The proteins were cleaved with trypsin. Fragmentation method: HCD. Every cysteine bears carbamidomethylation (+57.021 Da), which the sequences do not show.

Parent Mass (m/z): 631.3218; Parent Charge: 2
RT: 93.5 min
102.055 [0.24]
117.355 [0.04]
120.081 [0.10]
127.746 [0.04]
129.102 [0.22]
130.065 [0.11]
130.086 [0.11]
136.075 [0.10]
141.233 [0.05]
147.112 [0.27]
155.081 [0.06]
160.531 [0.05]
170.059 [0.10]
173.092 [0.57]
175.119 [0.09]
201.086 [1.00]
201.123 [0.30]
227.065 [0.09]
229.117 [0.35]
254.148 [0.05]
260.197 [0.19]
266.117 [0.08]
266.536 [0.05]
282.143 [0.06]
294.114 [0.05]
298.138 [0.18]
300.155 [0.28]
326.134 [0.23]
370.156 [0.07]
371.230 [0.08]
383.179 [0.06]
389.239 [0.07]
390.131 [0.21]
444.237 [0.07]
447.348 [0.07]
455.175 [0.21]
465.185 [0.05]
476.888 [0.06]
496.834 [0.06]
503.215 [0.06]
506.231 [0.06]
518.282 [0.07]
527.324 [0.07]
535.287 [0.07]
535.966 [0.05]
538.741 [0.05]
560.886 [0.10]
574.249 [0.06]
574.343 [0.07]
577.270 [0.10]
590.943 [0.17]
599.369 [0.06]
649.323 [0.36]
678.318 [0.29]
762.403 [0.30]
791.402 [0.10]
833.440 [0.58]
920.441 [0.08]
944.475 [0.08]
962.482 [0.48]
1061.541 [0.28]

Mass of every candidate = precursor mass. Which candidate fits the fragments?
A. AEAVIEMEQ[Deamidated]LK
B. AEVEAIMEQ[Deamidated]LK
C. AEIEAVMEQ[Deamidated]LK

Result: B, AEVEAIMEQ[Deamidated]LK.

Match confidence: firm
Peak labels: {"b2": 201.086, "y7": 833.440, "a2": 173.092, "y8": 962.482, "y5": 649.323, "internal EV": 229.117, "y6": 762.403, "internal EV-28": 201.123, "y9": 1061.541, "b3": 300.155, "y1": 147.112, "imm E": 102.055, "y1-18": 129.102, "internal MEQ[Deamidated]": 390.131, "y2": 260.197, "y1-17": 130.086, "y8-18": 944.475, "y3-18": 371.230, "y4": 518.282, "y3": 389.239, "internal IMEQ[Deamidated]": 503.215, "b3-18": 282.143}